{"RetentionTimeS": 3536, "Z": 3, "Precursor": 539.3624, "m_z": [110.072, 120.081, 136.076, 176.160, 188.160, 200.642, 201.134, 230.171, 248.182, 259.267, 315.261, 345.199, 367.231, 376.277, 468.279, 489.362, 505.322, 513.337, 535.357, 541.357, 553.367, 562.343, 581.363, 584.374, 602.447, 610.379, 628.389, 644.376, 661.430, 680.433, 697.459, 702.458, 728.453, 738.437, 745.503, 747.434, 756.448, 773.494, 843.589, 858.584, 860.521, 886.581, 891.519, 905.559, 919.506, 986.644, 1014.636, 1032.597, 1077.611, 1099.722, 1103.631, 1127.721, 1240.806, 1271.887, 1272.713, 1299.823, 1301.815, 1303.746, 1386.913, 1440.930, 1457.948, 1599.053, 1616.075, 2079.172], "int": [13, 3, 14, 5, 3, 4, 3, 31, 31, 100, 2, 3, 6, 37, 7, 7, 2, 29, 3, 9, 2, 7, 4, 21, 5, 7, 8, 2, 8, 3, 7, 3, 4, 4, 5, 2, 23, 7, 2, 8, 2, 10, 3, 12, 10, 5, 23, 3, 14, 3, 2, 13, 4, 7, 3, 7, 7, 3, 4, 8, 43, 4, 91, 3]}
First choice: [TMT6plex]-DK[TMT6plex]ALQLIK[TMT6plex] (prob. 0.99)
Mods: a TMT 6/10/11-plex tag on the N-terminus, a TMT 6/10/11-plex tag on K2 and a TMT 6/10/11-plex tag on K8
Elemental formula: C66[13C]12H137N14[15N]3O18
Monoisotopic mass: 1615.0641 Da
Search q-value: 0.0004
Organism: Bacillus subtilis
Peak assignments: 230.171 whole tag, 345.199 b1, 376.277 y1, 489.362 y2, 602.447 y3, 702.458 b2, 745.503 a3, 773.494 b3, 843.589 y5, 858.584 a4, 886.581 b4, 986.644 a5, 1014.636 b5, 1099.722 a6, 1127.721 b6, 1240.806 b7, 1271.887 y7, 1616.075 parent
Likely co-fragmented peptide: [TMT6plex]-TPLSQYLAHK[TMT6plex] (3+, m/z 539.32): 513.337 y2, 541.357 b3, 584.374 y3, 628.389 b4, 697.459 y4, 756.448 b5, 860.521 y5, 919.506 b6, 1032.597 b7, 1103.631 b8

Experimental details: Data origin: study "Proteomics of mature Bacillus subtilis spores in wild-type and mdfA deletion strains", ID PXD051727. The sample under study is from Bacillus subtilis PY79. The sample: strain: PY79; material: mature spores; extract: high pH reversed-phase peptide fraction; fraction: 7. The protein sample was treated with trypsin for digestion. For these measurements the instrument was Orbitrap Fusion.